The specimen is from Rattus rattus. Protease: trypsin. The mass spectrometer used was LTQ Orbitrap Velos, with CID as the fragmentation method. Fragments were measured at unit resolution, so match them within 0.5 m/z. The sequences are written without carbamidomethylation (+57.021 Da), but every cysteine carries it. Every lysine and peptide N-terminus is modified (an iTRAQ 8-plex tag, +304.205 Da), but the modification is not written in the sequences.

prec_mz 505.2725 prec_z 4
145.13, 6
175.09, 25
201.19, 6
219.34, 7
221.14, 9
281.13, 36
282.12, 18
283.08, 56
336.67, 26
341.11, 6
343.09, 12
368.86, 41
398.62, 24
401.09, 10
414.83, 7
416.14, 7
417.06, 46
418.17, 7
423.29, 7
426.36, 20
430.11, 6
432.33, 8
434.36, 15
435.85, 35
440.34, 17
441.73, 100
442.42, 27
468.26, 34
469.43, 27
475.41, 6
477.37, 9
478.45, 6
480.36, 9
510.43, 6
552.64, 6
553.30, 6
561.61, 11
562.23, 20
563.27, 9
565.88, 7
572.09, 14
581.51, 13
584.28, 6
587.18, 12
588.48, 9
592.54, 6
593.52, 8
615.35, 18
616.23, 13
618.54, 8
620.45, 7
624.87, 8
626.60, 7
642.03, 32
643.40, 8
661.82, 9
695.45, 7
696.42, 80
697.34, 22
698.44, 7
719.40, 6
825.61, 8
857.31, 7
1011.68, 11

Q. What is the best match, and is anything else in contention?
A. YLDEADRDKER
Match probability: 0.99
Other possibilities: none found

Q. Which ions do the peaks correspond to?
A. y1 (175.09), y5³⁺ (336.67), y3²⁺ (368.86), y7³⁺ (398.62), y4²⁺ (426.36), y8³⁺ (441.73), b1 (468.26), y6²⁺ (562.23), b2 (581.51), b7²⁺ (584.28), y7-H2O²⁺ (588.48), b8²⁺ (642.03), y8²⁺ (661.82), b3 (696.42), b3 isotope (697.34), b4 (825.61), b6 (1011.68)

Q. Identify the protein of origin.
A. High mobility group protein 20A (Hmg20a, A0A8I6ATE6, Rattus norvegicus), residues 155 to 165.

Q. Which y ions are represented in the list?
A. y1, y3, y4, y5, y6, y7 and y8.

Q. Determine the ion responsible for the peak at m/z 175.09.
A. What appears at m/z 175.09 is y1, namely the last residue (R), charge 1+.

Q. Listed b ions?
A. b1, b2, b3, b4, b6, b7 and b8.